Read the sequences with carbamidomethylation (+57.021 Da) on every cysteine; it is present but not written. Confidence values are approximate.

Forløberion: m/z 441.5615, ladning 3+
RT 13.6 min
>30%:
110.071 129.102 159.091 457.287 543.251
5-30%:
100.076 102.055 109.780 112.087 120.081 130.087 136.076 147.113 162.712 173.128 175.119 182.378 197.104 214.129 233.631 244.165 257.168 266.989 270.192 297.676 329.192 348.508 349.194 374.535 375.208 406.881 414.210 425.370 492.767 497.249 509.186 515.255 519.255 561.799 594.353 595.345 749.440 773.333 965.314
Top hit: GRAEEWHGRPK
Match probability: 0.99
Formula: C57H87N21O16; Mass error: -1.0 ppm; Explained intensity: 60%; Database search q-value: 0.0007; Protein: Interferon regulatory factor 2-binding protein 1 (IRF2BP1, Q8IU81); Residues: 217-227; Neutral mass: 1321.663 Da
What each peak is: 102.055 -> imm. E; 110.071 -> imm. H; 112.087 -> imm. R-NH3; 129.102 -> y1-H2O; 130.087 -> y1-NH3; 147.113 -> y1; 159.091 -> imm. W; 197.104 -> b2-NH3; 214.129 -> b2; 244.165 -> y2; 257.168 -> a3; 297.676 -> y5++; 414.210 -> b4; 457.287 -> y4; 515.255 -> a5; 543.251 -> b5; 594.353 -> y5

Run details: The material is from Homo sapiens. The study examines PRMT5, a symmetric arginine dimethyltransferase, and its interacting nuclear and mitochondrial proteins in human cells, and evaluates arginine methylation of these partners. For digestion, trypsin was used. Acquisition: HCD on Orbitrap Exploris 240.